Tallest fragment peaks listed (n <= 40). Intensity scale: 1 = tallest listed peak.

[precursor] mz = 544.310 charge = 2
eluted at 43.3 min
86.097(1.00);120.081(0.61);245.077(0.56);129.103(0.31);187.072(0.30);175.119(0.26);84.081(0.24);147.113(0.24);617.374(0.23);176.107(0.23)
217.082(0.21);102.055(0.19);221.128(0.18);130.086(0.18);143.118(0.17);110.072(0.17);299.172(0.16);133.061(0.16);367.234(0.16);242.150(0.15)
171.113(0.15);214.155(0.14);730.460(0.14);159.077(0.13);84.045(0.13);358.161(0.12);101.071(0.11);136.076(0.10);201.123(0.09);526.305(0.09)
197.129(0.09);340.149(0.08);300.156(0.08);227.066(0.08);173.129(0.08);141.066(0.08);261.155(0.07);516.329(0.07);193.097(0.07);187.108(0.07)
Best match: DELLTVNRK
Estimated confidence: confident
Modifications: none; Calculated mass: 1086.6033 Da; Cleavages seen: 5 of 8; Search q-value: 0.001; Stretches of unproven order: D1-E2, V6-R8
Peak assignments: 147.11 y1, 516.33 y4, 617.37 y5, 730.46 y6, 245.08 b2, 358.16 b3, 129.10 y1-H2O, 130.09 y1-NH3, 227.07 b2-H2O, 340.15 b3-H2O, 217.08 a2, 84.05 immonium E-H2O, 84.08 immonium K-NH3, 86.10 immonium L/I, 102.06 immonium E

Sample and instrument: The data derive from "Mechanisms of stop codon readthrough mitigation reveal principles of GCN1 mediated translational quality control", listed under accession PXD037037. The study's record names Caenorhabditis elegans and Homo sapiens. Protein cleavage by trypsin. Note that the data were acquired on Q Exactive HF with HCD fragmentation.